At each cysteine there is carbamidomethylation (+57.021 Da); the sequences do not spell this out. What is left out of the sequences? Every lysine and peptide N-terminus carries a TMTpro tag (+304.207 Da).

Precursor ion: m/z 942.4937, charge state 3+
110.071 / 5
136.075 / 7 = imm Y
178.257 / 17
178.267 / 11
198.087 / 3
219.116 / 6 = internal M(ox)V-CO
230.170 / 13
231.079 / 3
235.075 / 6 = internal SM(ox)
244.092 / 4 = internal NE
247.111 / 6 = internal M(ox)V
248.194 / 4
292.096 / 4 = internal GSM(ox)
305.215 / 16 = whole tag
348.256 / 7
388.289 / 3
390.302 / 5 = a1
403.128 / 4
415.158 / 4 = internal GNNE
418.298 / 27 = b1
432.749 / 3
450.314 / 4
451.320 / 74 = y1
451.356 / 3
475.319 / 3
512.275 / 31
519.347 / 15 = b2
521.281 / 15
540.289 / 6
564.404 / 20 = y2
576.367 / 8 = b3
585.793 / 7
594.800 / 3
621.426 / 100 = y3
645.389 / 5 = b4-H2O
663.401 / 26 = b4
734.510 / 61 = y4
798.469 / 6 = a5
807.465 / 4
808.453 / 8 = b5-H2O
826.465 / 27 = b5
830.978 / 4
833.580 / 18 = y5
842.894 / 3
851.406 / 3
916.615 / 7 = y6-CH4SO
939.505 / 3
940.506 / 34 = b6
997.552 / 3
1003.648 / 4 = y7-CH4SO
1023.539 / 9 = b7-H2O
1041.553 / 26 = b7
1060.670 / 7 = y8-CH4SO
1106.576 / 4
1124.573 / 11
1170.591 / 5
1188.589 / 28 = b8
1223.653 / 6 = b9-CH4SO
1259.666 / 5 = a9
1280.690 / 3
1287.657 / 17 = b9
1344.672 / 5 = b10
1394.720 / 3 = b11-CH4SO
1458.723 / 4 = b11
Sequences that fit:
- LTGSYNTM(ox)VGNNEGSM(ox)VLGLK (firm)
Modified residues: oxidation on M8 and oxidation on M16
Molecular formula: C108[13C]14H203N27[15N]4O40S2
Theoretical neutral mass: 2824.4596 Da
Bonds covered: 16 of 20
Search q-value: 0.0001
Protein match: Sorting and assembly machinery component 50 homolog (Samm50, Q8BGH2)
Taxon: Mus musculus
Residues the ladder does not order: N12-M16

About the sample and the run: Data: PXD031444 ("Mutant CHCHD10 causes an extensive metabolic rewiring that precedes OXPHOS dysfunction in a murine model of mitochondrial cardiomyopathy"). Taxon: Mus musculus. Sample details: material: heart. Enzyme used for proteolysis: trypsin. Data were collected with HCD fragmentation on Orbitrap Fusion Lumos.